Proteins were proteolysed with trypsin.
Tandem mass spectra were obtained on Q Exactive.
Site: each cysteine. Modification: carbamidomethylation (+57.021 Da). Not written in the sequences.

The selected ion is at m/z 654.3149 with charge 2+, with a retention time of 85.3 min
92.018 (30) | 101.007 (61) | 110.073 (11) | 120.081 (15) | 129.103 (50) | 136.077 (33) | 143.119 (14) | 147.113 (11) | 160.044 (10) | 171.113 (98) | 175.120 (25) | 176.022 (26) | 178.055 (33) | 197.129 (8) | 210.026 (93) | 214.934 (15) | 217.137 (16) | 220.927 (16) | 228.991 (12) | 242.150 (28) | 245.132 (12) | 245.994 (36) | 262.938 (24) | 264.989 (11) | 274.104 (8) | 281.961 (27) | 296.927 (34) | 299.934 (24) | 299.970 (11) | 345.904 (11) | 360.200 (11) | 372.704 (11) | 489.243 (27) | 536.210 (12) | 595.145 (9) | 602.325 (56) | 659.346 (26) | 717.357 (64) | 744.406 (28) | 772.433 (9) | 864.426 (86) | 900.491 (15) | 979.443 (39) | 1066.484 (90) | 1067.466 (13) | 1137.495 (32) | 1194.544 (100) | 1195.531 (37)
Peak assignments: 175.120 = y1, 360.200 = y3, 489.243 = y4, 602.325 = y5, 717.357 = y6, 864.426 = y7, 979.443 = y8, 1066.484 = y9, 1194.544 = y11, 171.113 = b2, 242.150 = b3, 143.119 = a2, 274.104 = int(ASD), 120.081 = imm F
Possible sequences:
1. IGASDFDIENAR (0.99)
Mods: none
Calculated mass: 1306.6153 Da
Precursor neutral mass: 1306.615 Da
Order not shown by the fragments: N10-A11